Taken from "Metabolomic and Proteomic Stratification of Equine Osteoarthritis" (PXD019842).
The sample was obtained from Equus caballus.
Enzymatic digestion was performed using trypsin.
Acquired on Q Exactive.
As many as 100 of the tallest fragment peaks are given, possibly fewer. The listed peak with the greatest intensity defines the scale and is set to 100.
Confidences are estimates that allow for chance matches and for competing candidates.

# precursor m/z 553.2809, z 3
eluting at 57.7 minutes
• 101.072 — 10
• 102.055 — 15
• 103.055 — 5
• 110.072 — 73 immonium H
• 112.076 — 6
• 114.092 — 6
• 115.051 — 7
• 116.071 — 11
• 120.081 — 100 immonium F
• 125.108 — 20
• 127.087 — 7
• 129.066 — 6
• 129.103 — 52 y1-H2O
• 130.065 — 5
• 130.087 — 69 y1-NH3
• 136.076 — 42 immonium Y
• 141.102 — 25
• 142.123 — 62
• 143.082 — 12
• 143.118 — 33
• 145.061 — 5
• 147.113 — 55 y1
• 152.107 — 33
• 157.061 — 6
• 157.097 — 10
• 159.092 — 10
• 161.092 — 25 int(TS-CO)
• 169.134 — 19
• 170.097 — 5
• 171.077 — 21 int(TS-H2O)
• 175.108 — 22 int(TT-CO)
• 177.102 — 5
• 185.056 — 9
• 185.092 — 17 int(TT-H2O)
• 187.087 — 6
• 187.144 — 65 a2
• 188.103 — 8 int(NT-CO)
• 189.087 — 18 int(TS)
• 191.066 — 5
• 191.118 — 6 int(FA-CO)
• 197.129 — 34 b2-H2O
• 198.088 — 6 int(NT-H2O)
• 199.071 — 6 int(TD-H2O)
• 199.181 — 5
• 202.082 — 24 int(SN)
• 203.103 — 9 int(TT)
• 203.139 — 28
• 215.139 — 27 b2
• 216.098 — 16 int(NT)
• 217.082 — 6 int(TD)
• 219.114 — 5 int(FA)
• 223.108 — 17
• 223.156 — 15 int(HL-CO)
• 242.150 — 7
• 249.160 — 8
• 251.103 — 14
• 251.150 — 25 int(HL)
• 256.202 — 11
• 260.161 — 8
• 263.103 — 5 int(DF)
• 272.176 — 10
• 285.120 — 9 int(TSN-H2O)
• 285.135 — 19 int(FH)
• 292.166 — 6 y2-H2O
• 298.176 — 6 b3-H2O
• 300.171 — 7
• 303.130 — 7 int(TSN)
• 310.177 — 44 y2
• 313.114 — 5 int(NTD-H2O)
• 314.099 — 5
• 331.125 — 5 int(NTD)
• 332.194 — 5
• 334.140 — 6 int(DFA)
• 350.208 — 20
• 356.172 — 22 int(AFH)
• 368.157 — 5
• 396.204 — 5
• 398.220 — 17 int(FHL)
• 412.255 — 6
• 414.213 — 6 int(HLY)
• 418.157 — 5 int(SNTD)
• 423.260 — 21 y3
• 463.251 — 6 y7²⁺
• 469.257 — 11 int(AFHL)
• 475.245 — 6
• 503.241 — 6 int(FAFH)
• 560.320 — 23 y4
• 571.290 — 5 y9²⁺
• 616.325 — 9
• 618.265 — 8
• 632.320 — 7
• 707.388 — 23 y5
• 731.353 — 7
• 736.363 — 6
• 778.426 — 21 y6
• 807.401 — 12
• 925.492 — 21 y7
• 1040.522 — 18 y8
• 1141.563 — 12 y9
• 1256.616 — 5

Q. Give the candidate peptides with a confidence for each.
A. LTTSNTDFAFHLYK (very strong, 99%)

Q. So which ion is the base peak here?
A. What appears at m/z 120.081 is immonium F, namely the immonium ion of phenylalanine.

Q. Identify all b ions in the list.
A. b2.

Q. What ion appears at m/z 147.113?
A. What appears at m/z 147.113 is y1, namely the last residue (K), charge 1+.

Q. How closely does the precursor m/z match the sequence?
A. With a calculated m/z of 553.2789, the error comes to +3.7 ppm.